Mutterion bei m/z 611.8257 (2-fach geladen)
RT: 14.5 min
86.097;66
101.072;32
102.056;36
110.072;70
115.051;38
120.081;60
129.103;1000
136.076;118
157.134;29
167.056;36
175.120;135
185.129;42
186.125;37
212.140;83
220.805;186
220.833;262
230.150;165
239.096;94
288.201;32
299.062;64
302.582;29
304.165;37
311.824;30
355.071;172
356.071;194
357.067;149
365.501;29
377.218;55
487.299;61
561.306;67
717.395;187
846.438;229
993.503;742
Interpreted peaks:
imm(L/I) 86.097
imm(Q) 101.072
imm(E) 102.056
imm(F) 120.081
internal AL-CO 157.134
y1 175.120
internal AL 185.129
b2-H2O 212.140
b2 230.150
y2 288.201
b3 377.218
y4 487.299
y9++ 561.306
y6 717.395
y7 846.438
y8 993.503
Best hit: TKFETEQALR (99%)
Modifications: none
Formula: C53H87N15O18
Share of listed intensity explained: 44%
Backbone bonds with an ion: 7 of 9
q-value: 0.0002
Organism: Homo sapiens
Observed mass: 1221.637 Da
Order not shown by the fragments: T5-E6, Q7-A8

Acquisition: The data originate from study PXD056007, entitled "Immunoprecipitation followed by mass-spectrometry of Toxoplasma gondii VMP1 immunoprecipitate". Sampled organism(s): Toxoplasma gondii RH. Experimental condition: strain: RH TIR1; material: tachyzoites grown in human foreskin fibroblasts; genotype: parental (RHTIR1); treatment: no auxin (IAA); time: 48 h post-infection; extract: anti-HA immunoprecipitate. Proteolysis: trypsin. Fragmentation was carried out by HCD, with Q Exactive HF as the instrument.